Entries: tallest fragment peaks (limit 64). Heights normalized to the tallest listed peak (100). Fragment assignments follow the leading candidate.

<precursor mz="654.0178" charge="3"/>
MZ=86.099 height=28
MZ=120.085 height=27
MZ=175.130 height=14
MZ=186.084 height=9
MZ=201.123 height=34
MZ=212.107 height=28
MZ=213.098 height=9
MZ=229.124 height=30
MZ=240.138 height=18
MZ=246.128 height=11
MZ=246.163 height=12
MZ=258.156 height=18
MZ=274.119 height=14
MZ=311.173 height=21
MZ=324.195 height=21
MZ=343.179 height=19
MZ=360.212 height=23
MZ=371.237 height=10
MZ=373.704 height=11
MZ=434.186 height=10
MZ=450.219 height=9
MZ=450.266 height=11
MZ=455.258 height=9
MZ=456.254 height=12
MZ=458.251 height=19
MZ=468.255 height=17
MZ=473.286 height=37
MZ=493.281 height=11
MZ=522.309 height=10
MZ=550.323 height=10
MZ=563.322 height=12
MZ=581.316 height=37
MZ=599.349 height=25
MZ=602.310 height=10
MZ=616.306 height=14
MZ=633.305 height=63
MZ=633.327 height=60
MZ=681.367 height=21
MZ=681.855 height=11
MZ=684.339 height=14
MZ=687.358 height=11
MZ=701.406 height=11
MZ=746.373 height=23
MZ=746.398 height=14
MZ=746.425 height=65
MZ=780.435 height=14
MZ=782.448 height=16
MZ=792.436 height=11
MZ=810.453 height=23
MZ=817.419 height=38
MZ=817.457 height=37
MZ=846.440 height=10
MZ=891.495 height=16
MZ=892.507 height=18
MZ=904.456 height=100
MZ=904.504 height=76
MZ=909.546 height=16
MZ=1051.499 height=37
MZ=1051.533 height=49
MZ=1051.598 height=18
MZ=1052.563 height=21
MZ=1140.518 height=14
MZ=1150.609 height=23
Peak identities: a2 at 201.123, internal-PNV at 311.173, b3-H2O at 324.195, y3-NH3 at 343.179, y6++ at 373.704, y4-NH3 at 456.254, y4 at 473.286, b6 at 599.349, internal-PNVFSA at 616.306, y5 at 633.305, y12++ at 681.367, y6 at 746.398, b8-H2O at 792.436, y7 at 817.419, b9-H2O at 891.495, y8 at 904.456, y9 at 1051.533, y10 at 1150.609
Putative IDs:
1. EVLGSLPNVFSALC(cam)LNAR	0.90
Formula: C86H142N24O26S | Error: +3.5 ppm | Share of listed intensity explained: 37% | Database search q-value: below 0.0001 | Protein match: E3 ubiquitin-protein ligase HUWE1 (HUWE1, Q7Z6Z7) | Protein's organism: Homo sapiens | Precursor neutral mass: 1959.032 Da | Order not shown by the fragments: E1-L6, P7-N8, L15-R18

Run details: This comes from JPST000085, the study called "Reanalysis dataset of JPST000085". Sample organism: Homo sapiens. Recorded for this sample: strain: 585A1 induced pluripotent stem cell line; material: cells. Proteins were proteolysed with trypsin. Acquisition was done on TripleTOF 5600.